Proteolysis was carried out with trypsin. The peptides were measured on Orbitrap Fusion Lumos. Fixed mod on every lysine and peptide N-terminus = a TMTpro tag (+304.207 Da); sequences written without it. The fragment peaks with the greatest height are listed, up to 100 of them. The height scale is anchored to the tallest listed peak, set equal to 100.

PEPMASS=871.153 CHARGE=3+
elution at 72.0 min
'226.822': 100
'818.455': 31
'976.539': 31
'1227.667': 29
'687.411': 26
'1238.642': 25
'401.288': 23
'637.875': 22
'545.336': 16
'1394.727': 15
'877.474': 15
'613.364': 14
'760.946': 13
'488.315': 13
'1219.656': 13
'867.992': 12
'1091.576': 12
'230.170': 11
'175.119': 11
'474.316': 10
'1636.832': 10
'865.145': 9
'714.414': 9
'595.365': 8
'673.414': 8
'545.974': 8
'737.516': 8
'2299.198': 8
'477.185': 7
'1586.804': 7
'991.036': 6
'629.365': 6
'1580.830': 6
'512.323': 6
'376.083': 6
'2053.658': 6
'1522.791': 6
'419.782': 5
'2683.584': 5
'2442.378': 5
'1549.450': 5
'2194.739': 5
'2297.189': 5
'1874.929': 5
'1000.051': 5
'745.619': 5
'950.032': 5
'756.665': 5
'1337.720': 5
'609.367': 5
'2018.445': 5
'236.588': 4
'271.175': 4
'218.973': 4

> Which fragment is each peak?
175.119 y(1) +R, 401.288 y(3) +IL, 613.364 y(5) +PD, 714.414 y(6) +T, 877.474 y(7) +Y, 976.539 y(8) +V, 1091.576 y(9) +D, 1238.642 y(10) +F, 1337.720 y(11) +V, 1394.727 y(12) +G, 1522.791 y(13) +Q, 1636.832 y(14) +N, 1874.929 y(16) +TH, 737.516 b(1) +K, 419.782 b(2)(2+) +T, 488.315 b(3)(2+) +H, 545.336 b(4)(2+) +N, 609.367 b(5)(2+) +Q, 637.875 b(6)(2+) +G, 687.411 b(7)(2+) +V, 760.946 b(8)(2+) +F, 818.455 b(9)(2+) +D, 867.992 b(10)(2+) +V, 1000.051 b(12)(2+) +YT, 271.175 y(2)-NH3, 595.365 y(5)-H2O, 629.365 b(6)-NH3(2+), 991.036 b(12)-H2O(2+), 865.145 prec-H2O(3+)

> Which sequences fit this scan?
  KTHNQGVFDVYTPDILR [99%]

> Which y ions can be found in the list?
y1, y3, y5, y6, y7, y8, y9, y10, y11, y12, y13, y14 and y16.

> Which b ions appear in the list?
b1, b2, b3, b4, b5, b6, b7, b8, b9, b10 and b12.

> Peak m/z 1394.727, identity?
The signal at m/z 1394.727 corresponds to y(12), namely the last 12 residues (GVFDVYTPDILR), charge 1+.